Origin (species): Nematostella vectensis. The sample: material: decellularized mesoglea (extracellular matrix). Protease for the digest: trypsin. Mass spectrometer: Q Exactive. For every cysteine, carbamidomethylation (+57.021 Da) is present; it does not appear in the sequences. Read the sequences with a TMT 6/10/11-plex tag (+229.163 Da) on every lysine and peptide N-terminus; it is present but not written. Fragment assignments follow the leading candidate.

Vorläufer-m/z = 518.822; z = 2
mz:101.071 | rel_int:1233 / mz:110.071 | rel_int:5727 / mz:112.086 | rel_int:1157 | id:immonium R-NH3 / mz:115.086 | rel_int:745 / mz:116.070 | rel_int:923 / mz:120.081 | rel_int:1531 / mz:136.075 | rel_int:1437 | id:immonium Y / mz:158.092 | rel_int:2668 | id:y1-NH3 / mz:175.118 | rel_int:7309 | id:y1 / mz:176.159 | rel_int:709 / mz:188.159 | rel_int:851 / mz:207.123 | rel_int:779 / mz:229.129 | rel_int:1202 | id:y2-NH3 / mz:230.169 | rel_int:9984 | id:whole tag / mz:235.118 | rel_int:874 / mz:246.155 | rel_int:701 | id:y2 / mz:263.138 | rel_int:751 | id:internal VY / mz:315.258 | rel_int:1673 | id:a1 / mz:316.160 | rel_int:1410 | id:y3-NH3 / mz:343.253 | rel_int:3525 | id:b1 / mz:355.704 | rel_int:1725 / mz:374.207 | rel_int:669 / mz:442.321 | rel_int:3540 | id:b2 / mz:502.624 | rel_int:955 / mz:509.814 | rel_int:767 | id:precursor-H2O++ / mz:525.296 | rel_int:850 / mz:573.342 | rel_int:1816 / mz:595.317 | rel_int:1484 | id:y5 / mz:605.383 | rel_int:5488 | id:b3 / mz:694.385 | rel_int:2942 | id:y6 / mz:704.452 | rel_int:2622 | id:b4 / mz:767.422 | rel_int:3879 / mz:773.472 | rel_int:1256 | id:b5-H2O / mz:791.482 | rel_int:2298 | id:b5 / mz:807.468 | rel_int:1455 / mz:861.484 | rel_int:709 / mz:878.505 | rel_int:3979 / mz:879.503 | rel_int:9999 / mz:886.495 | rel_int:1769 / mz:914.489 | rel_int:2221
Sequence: LVYVSAR (prob. 0.99)
Mods: only the fixed ones; Calculated monoisotopic mass: 1035.6280 Da; Bond coverage: 6 of 6; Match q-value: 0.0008; Source protein: b(0,+)-type amino acid transporter 1 (NEMVEDRAFT_v1g167234, A7S703); Protein's organism: Nematostella vectensis; Measured neutral mass: 1035.629 Da